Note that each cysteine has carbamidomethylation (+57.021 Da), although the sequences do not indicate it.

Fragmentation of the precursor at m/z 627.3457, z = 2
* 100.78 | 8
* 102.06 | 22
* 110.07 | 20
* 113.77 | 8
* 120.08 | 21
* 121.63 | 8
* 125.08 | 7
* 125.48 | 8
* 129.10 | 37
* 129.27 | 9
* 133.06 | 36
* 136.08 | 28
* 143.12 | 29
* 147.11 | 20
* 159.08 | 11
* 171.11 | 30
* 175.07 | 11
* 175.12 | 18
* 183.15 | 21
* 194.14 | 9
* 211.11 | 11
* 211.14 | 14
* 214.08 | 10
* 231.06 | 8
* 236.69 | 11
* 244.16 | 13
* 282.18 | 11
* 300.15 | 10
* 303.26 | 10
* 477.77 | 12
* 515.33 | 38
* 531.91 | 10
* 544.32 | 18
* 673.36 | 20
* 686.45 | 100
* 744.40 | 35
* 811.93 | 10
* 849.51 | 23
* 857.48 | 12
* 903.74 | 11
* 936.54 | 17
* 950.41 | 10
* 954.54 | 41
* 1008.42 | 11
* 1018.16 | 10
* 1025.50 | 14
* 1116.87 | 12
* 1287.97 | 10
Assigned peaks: [(102.06, "E immonium"), (143.12, "a2"), (171.11, "b2"), (175.12, "y1"), (282.18, "internal PLA"), (300.15, "b3"), (477.77, "y10 2+"), (544.32, "y6"), (673.36, "y7"), (744.40, "y8"), (857.48, "y9"), (954.54, "y10")]
Best match: AVEPLAEAGAVAR - very high, 99%
PTMs: none
Calculated mass: 1252.6776 Da
Precursor mass error: -0.6 ppm
Backbone bonds with an ion: 7 of 12
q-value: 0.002
Protein's organism: Mycobacterium tuberculosis
Order not fixed by the main ion series: A1-V2, A8-A12

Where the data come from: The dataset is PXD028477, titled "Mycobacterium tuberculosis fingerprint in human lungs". Species listed for the study: Homo sapiens and Mycobacterium tuberculosis H37Rv. EBC lyophilised; 35 µg protein in 5% SDS, TCEP/chloroacetamide, S-Trap trypsin digestion; nanoLC C18 50 cm, 60 min gradient, Q Exactive HF-X DDA top12 HCD; Mascot search against human and M. tuberculosis H37Rv. Experimental condition: material: exhaled breath condensate; extract: total protein, trypsin digest. Enzyme used for proteolysis: trypsin. The mass spectrometer was Q Exactive HF-X.